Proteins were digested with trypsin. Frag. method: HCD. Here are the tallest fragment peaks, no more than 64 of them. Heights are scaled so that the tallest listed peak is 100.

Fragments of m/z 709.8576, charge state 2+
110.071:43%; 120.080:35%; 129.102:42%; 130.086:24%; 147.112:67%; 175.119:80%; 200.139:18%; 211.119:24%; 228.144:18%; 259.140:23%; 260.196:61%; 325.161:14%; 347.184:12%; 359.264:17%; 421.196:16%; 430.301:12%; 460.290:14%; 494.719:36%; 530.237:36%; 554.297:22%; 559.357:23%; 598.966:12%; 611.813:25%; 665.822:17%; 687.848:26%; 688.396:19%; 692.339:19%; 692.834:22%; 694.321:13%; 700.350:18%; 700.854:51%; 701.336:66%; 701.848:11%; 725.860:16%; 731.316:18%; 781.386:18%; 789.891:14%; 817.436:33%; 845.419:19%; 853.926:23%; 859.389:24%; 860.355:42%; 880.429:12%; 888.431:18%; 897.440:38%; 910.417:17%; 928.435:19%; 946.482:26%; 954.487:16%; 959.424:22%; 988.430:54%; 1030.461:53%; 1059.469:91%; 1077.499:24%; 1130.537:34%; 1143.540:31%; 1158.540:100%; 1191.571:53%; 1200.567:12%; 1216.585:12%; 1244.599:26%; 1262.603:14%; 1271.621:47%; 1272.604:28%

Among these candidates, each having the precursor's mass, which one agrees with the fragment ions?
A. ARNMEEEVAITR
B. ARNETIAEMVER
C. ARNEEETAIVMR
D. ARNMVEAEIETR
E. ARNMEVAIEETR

A, sequence ARNMEEEVAITR. b and y ion matches: 14 for A, 4 for B, 4 for C, 7 for D and 8 for E.

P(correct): 99%
Explained peaks: 175.119 = y1 | 211.119 = b2-17 | 228.144 = b2 | 259.140 = y2-17 | 325.161 = b3-17 | 460.290 = y4 | 559.357 = y5 | 665.822 = y11-17^2 | 688.396 = y6 | 700.854 = precursor-18^2 | 701.336 = precursor-17^2 | 731.316 = b6 | 817.436 = y7 | 860.355 = b7 | 946.482 = y8 | 959.424 = b8 | 1030.461 = b9 | 1143.540 = b10 | 1191.571 = y10 | 1244.599 = b11